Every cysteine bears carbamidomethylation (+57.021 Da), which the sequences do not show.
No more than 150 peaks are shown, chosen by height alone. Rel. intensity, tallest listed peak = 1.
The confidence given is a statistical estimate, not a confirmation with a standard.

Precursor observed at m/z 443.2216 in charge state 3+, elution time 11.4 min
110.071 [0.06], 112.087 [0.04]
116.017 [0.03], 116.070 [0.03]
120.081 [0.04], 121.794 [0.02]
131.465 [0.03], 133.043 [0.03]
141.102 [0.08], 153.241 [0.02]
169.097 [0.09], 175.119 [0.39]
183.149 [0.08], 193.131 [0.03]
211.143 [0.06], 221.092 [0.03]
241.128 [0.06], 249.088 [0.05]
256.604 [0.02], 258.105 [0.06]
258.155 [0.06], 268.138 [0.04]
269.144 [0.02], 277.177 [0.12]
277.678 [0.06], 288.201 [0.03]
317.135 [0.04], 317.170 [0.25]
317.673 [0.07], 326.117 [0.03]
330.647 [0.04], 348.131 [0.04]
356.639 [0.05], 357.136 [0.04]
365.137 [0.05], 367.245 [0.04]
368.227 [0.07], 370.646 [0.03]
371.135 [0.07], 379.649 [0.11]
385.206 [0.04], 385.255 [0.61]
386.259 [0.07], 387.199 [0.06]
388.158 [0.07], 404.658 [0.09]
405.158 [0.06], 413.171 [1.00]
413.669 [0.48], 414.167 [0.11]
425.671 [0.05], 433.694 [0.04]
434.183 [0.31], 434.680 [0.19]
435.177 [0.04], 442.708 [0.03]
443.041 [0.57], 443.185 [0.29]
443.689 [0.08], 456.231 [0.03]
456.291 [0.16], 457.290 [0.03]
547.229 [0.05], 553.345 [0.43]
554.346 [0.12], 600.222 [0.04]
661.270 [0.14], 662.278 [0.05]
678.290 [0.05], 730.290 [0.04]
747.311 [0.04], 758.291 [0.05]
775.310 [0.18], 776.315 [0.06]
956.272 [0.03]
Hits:
* TRECNNPAPLR | 0.99
Formula: C53H90N20O18S; Bonds covered: 9 of 10; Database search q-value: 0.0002; Protein match: Complement component C6 (CO6, C0H9G0); Observed mass: 1326.643 Da
Fragment annotation:
y3+	385.255
y5+	553.345
y1+	175.119
b6+	775.310
y4+	456.291
b5+	661.270
y5+ 13C	554.346
y5++	277.177
b6-NH3++	379.649
internal-PA	169.097
internal-PA-CO	141.102
internal-PL-CO	183.149
y3-NH3+	368.227
b6++	388.158
y3+ 13C	386.259
b2-NH3+	241.128
b2+	258.155
b6+ 13C	776.315
internal-PL	211.143
b3+	387.199
y5++ 13C	277.678
b5+ 13C	662.278
b4+	547.229
b6-NH3+	758.291
imm. R-NH3	112.087
y3-H2O+	367.245
imm. C(cam)	133.043
y3++	193.131
y2+	288.201
y4+ 13C	457.290

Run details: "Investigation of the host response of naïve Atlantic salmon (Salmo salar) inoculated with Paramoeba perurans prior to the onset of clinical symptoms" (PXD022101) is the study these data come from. Sample from Salmo salar. The peptides result from digestion with trypsin. Fragmentation: HCD; instrument: Q Exactive.